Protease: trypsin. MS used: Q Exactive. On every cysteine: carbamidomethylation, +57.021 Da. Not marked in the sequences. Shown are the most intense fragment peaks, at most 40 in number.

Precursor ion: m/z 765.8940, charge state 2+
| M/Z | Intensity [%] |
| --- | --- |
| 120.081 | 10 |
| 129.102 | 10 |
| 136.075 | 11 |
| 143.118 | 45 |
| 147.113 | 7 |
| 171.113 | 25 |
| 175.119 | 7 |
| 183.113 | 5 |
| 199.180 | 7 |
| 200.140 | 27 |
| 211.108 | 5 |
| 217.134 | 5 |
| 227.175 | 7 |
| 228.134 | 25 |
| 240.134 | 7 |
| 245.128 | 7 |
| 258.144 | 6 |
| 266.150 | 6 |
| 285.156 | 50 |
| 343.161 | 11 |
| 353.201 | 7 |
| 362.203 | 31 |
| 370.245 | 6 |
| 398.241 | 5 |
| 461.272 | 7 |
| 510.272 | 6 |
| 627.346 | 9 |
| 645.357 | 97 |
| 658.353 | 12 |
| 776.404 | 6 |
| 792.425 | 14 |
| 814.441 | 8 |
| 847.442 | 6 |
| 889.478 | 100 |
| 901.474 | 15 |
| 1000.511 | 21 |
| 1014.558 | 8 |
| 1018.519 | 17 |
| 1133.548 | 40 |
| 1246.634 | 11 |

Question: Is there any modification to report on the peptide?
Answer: None to report.

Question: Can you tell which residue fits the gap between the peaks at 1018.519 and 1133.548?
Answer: Difference 115.029, in line with aspartate (D) (residue mass 115.027).

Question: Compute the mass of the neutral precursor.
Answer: 1529.773 Da; that is (m/z − 1.00728) times 2.

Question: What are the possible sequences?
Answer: GINLDEPFPSVSQK
Assignment confidence: 99%
Not ruled out: none in contention

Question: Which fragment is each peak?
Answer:
- 120.081: Imm-F
- 129.102: y1-H2O
- 143.118: a2
- 147.113: y1
- 171.113: b2
- 200.140: internal IN-CO
- 217.134: internal PF-CO
- 228.134: internal IN
- 245.128: internal PF
- 258.144: y2-NH3
- 285.156: b3
- 343.161: internal NLD
- 362.203: y3
- 370.245: a4
- 398.241: b4
- 461.272: y4
- 627.346: y6-H2O
- 645.357: y6
- 792.425: y7
- 889.478: y8
- 1000.511: y9-H2O
- 1018.519: y9
- 1133.548: y10
- 1246.634: y11

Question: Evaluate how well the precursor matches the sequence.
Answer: The error is +0.6 ppm, given a calculated m/z of 765.8936.